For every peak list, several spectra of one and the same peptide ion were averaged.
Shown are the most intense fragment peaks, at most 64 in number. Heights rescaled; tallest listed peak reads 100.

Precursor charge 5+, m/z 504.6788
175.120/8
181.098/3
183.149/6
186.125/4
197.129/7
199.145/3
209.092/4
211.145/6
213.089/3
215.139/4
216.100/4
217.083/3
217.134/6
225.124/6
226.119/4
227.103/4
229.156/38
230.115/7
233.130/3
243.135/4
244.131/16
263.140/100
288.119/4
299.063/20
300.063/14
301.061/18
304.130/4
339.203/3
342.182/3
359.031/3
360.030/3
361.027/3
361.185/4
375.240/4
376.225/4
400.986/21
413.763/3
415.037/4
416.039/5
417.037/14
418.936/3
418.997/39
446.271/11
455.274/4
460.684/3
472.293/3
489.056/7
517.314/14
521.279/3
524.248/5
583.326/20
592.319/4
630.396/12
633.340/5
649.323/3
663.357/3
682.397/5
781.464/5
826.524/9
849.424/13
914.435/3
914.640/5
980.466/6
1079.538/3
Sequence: ALHQAAAGEMVLSEALTPVLAASLR - 99%
Modified residues: none
Formula: C110H187N31O34S
Calculated mass: 2518.3577 Da
Bond coverage: 12 of 24
Protein: Nitrate/nitrite response regulator protein NarL (narL, P0AF28)
Residues: 119-143
Protein's organism: Escherichia coli
Ion assignments: y1 = 175.120; y3 = 375.240; y8++ = 413.763; y4 = 446.271; y9-H2O++ = 455.274; y5 = 517.314; b5 = 521.279; b6 = 592.319; y6 = 630.396; b7 = 663.357; y8 = 826.524; b9 = 849.424; b10 = 980.466; b11 = 1079.538

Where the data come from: Sample species: Escherichia coli. Fragmentation = HCD.